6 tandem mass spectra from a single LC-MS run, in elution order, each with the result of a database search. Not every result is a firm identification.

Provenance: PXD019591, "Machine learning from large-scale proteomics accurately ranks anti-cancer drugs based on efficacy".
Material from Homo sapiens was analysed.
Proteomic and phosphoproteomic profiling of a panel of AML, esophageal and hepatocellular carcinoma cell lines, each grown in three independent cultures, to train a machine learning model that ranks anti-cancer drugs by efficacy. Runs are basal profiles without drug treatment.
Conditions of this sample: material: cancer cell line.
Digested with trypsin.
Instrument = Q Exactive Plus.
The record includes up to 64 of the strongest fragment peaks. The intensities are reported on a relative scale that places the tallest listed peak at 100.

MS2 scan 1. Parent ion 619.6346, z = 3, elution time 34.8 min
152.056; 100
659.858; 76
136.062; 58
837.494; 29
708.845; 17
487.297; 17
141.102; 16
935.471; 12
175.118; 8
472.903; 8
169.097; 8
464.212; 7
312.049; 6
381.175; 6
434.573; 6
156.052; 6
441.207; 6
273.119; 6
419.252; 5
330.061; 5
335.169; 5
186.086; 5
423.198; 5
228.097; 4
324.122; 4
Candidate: AGGSPAPGPETPAIS[+79.9663]PSKR
Chance of being right: 0.90
Fragment annotation: 141.102: internal PA-CO, 169.097: internal PA, 175.118: y1, 186.086: b3, 273.119: b4, 381.175: internal PGPE, 419.252: y8-H3PO4++, 423.198: b6-H2O, 441.207: b6, 487.297: y4, 659.858: y13-H3PO4++, 708.845: y13++, 837.494: y8-H3PO4, 935.471: y8

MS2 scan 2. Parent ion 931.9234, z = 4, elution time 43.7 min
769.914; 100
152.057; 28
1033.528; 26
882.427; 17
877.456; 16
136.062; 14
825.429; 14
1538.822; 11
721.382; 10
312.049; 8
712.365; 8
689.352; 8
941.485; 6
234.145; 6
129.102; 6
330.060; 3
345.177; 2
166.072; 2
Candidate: TKDQPDGSSLS[+79.9663]PAQS[+79.9663]PSQSQPPAASSLREPGLESK
Chance of being right: 0.25
Next best: TKDQPDGS[+79.9663]SLS[+79.9663]PAQSPSQSQPPAASSLREPGLESK (0.05); TKDQPDGSS[+79.9663]LS[+79.9663]PAQSPSQSQPPAASSLREPGLESK (0.05); TKDQPDGSS[+79.9663]LSPAQS[+79.9663]PSQSQPPAASSLREPGLESK (0.05)
Same sequence; the site is what is uncertain.
Fragment annotation, assuming the first: 129.102: y1-H2O, 234.145: y2, 345.177: b3, 689.352: y20+++, 721.382: y14++, 769.914: y15++, 825.429: y16-NH3++, 877.456: y17++, 941.485: y18++, 1033.528: y20++, 1538.822: y15

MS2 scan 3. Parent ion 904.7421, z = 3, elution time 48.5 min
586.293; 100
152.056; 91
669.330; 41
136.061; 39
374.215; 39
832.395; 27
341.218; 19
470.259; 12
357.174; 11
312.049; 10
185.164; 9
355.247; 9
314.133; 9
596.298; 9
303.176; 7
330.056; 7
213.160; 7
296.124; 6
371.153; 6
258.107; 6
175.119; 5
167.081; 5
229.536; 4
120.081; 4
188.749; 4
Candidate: VIQEVSGLPSEGASEGNQYT[+79.9663]PDAQR
Chance of being right: 0.90
Fragment annotation: 175.119: y1, 185.164: a2, 213.160: b2, 258.107: internal QE, 296.124: internal PSE-H2O, 303.176: y2, 314.133: internal PSE, 341.218: b3, 357.174: internal QEV, 371.153: internal PSEG, 374.215: y3, 470.259: b4, 586.293: y5, 669.330: y6-H3PO4, 832.395: y7-H3PO4

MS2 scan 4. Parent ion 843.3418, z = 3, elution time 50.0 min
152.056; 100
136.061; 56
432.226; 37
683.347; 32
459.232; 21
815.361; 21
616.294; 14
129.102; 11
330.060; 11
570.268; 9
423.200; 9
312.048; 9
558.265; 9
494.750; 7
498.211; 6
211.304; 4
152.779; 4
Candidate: DGLHFLPHASSS[+79.9663]AQSPC[+57.0215]GS[+79.9663]PGMK
Chance of being right: 0.30
Next best: DGLHFLPHASSSAQS[+79.9663]PC[+57.0215]GS[+79.9663]PGMK (0.25); DGLHFLPHAS[+79.9663]SSAQSPC[+57.0215]GS[+79.9663]PGMK (0.15); DGLHFLPHASS[+79.9663]SAQSPC[+57.0215]GS[+79.9663]PGMK (0.15)
Same sequence; the site is what is uncertain.
Fragment annotation, assuming the first: 129.102: y1-H2O, 423.200: b4, 432.226: y4, 459.232: b8++, 494.750: b9++, 558.265: y6-H3PO4, 570.268: b5, 616.294: b12-H3PO4++, 683.347: b6, 815.361: y8-H3PO4

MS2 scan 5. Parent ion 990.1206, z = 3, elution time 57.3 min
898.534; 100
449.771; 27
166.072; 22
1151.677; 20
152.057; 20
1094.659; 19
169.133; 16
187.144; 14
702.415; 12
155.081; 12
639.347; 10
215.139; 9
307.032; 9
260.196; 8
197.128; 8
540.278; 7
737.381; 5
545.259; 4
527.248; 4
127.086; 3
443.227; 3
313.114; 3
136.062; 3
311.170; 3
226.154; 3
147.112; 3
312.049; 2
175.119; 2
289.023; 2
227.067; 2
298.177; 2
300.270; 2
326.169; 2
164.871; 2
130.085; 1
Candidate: TLENSPISSC[+57.0215]DTS[+79.9663]DTEGPVPVNSAAVLK
Chance of being right: 0.20
Next best: TLENSPISS[+79.9663]C[+57.0215]DTSDTEGPVPVNSAAVLK (0.20); TLENSPIS[+79.9663]SC[+57.0215]DTSDTEGPVPVNSAAVLK (0.15); TLENS[+79.9663]PISSC[+57.0215]DTSDTEGPVPVNSAAVLK (0.15)
Same sequence; the site is what is uncertain.
Fragment annotation, assuming the first: 127.086: internal GP-CO, 130.085: y1-NH3, 147.112: y1, 155.081: internal GP, 187.144: a2, 197.128: b2-H2O, 215.139: b2, 260.196: y2, 298.177: internal SPI, 311.170: internal PVN, 326.169: b3-H2O, 449.771: y9++, 527.248: b5-H2O, 540.278: internal PVNSAA, 545.259: b5, 702.415: y7, 737.381: b7-H2O, 898.534: y9, 1094.659: y11, 1151.677: y12

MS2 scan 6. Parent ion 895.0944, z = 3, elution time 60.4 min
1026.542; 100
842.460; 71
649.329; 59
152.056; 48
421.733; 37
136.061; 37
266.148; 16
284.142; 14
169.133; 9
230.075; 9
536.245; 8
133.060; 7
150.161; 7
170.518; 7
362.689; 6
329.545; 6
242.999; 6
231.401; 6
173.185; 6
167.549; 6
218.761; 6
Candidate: SNS[+79.9663]PPALGPEAC[+57.0215]PVSLPSPPEASTLK
Chance of being right: 0.30
Next best: S[+79.9663]NSPPALGPEAC[+57.0215]PVSLPSPPEASTLK (0.25)
Same sequence; the site is what is uncertain.
Fragment annotation, assuming the first: 266.148: internal PPA, 421.733: y8++, 536.245: b6-H3PO4, 649.329: b7-H3PO4, 842.460: y8, 1026.542: y10